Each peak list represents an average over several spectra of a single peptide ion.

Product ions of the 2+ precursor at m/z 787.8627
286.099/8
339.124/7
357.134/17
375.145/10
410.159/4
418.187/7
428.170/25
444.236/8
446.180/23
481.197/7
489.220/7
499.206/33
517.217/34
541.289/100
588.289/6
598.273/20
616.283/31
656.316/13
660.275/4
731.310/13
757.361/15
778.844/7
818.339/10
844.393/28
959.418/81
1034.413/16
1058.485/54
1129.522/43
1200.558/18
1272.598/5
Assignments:
286.10 b_3-H2O
357.13 b_4-H2O
375.15 b_4
418.19 a_5
428.17 b_5-H2O
444.24 y_4
446.18 b_5
489.22 a_6
499.21 b_6-H2O
517.22 b_6
541.29 y_5
588.29 a_7
598.27 b_7-H2O
616.28 b_7
656.32 y_6
731.31 b_8
757.36 y_7
778.84 parent-H2O²⁺
818.34 b_9
844.39 y_8
959.42 y_9
1034.41 b_11
1058.49 y_10
1129.52 y_11
1200.56 y_12
Best match: ESSAAAVDSTDPPAEK (high, 99%)
Elemental formula: C64H103N17O29
Bonds covered: 9 of 15
Stretches of unproven order: E1-A4, P13-K16

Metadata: Sample source (organism): Zea mays. MS/MS fragmentation: CID.